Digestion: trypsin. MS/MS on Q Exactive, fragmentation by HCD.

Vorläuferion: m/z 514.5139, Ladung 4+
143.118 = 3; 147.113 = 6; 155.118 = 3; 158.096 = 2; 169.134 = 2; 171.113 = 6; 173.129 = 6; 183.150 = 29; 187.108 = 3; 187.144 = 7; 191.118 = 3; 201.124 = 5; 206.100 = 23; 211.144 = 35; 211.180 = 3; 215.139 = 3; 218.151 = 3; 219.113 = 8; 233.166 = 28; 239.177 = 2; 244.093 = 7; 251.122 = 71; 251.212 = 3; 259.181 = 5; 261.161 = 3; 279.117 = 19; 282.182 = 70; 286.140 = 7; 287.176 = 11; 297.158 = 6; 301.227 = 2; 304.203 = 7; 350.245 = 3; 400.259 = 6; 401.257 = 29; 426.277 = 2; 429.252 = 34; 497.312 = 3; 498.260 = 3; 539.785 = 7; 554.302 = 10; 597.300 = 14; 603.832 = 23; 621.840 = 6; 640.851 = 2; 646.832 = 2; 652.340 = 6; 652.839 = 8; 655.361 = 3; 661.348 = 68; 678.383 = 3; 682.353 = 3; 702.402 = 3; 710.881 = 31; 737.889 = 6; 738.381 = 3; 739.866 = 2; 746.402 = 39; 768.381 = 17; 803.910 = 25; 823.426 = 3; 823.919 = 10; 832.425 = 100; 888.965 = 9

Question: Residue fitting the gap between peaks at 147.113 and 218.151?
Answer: The peaks are 71.038 apart, matching alanine (A) with residue mass 71.037.

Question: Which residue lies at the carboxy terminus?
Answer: Lysine, i.e. K.

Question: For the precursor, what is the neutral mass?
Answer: 2054.026 Da. Working: subtract the proton mass 1.00728 from the m/z, then multiply by 4.

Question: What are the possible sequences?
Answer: MFLGDAVDVFEARRTEAK, probability 0.99

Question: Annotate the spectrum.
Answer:
y1: 147.113
y2: 218.151
y9^2: 554.302
y10^2: 603.832
y11^2: 661.348
y12^2: 710.881
y13^2: 746.402
y14^2: 803.910
y15^2: 832.425
y16^2: 888.965
b2: 279.117
y2-NH3: 201.124
y11-H2O^2: 652.340
y11-NH3^2: 652.839
y13-NH3^2: 737.889
y15-H2O^2: 823.426
y15-NH3^2: 823.919
a2: 251.122
LG-CO internal: 143.118
LG internal: 171.113
FL-CO internal: 233.166
GDA internal: 244.093
FL internal: 261.161
LGD internal: 286.140